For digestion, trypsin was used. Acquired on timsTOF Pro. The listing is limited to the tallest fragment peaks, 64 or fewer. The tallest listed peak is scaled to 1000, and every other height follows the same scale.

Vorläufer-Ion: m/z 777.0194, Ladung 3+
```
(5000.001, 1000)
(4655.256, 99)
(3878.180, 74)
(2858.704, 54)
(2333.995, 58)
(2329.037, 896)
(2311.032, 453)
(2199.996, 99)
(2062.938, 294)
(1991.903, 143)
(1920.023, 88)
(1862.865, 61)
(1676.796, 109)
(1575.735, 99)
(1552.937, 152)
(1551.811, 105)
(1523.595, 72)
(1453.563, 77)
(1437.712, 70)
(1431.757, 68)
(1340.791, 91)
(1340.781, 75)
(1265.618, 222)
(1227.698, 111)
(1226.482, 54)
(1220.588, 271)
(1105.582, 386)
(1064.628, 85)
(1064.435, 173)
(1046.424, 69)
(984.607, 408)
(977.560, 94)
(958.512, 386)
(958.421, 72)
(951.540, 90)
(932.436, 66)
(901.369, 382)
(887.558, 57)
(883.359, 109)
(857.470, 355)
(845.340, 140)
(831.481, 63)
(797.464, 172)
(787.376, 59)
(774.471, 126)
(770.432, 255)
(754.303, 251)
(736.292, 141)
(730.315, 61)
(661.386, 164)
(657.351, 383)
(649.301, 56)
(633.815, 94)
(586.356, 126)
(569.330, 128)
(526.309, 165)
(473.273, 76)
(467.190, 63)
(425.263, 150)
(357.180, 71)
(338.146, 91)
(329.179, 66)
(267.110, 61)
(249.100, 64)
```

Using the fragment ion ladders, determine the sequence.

Precursor: m/z 777.0194; charge: 3+; neutral mass: 2328.036 Da.

From a start of water plus a proton (19.018), the y ions read from the C-terminal end:
y? 425.263: +406.245 = a gap that this step does not resolve
y? 526.309: +101.046 = T
y? 657.351: +131.042 = M
y? 770.432: +113.081 = L/I
y? 857.470: +87.038 = S
y? 958.512: +101.042 = T
y? 1105.582: +147.070 = F
y? 1265.618: +160.036 = C(+57.02)
y? 1575.735: +310.117 = possibly F + Y, or M(+15.99) + Y
y? 1676.796: +101.061 = T
y? 1862.865: +186.069 = possibly W, or A + D, or E + G
y? 1991.903: +129.038 = E
y? 2062.938: +71.035 = A
y? 2199.996: +137.058 = H
Whole peptide (MH+) minus the last y ion: 129.05 = E

b-ion ladder, read starting at the N-terminus, from a single proton (1.007):
b2 267.110: +266.103 = possibly E + H
b3 338.146: +71.036 = A
b4 467.190: +129.044 = E
b? 754.303: +287.113 = possibly T + W
b? 901.369: +147.066 = F
b? 1064.435: +163.066 = Y

Partial sequence: EHAE[gap 186.069]TFYC[Carbamidomethyl]FTSLMT[gap 406.245]. Read L as L or I.

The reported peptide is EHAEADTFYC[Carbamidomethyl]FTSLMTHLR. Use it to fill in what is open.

186.069 = AD (calculated 186.064)
406.245 = HLR (calculated 406.244)
Peptide mass: 2328.030 Da (calculated).

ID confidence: firm, 99%
Interpreted peaks: {"b(2)-H2O": 249.100, "b(2)": 267.110, "y(5)(2+)": 329.179, "b(3)": 338.146, "y(3)": 425.263, "b(4)": 467.190, "y(4)": 526.309, "y(5)": 657.351, "b(7)-H2O": 736.292, "b(7)": 754.303, "y(6)": 770.432, "y(7)": 857.470, "b(8)-H2O": 883.359, "b(8)": 901.369, "y(8)": 958.512, "b(9)-H2O": 1046.424, "b(9)": 1064.435, "y(9)": 1105.582, "y(10)": 1265.618, "y(12)": 1575.735, "y(13)": 1676.796, "y(15)": 1862.865, "y(16)": 1991.903, "y(17)": 2062.938, "y(18)": 2199.996, "p": 2329.037}